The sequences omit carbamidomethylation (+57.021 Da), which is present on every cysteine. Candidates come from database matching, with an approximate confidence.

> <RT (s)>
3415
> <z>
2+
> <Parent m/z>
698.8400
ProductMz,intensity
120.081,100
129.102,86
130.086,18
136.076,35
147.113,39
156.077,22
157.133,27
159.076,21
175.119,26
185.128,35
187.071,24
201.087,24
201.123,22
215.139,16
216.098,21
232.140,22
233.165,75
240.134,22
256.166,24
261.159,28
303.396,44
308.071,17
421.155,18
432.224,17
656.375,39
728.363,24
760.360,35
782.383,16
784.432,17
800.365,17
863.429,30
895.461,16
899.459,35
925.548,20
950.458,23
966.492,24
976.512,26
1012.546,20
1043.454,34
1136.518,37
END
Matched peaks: 156.08 = y(1) +H; 432.22 = y(3) +YL; 863.43 = y(8); 950.46 = y(9) +S; 1136.52 = y(11) +GE; 261.16 = b(2) +FL; 233.17 = a(2); 120.08 = imm(F); 136.08 = imm(Y)
Shortlist:
#1 FLGESSGSTVYLH - 0.80
Measured neutral mass: 1395.665 Da

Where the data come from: Enzyme: trypsin. The technique used to fragment the peptides was HCD.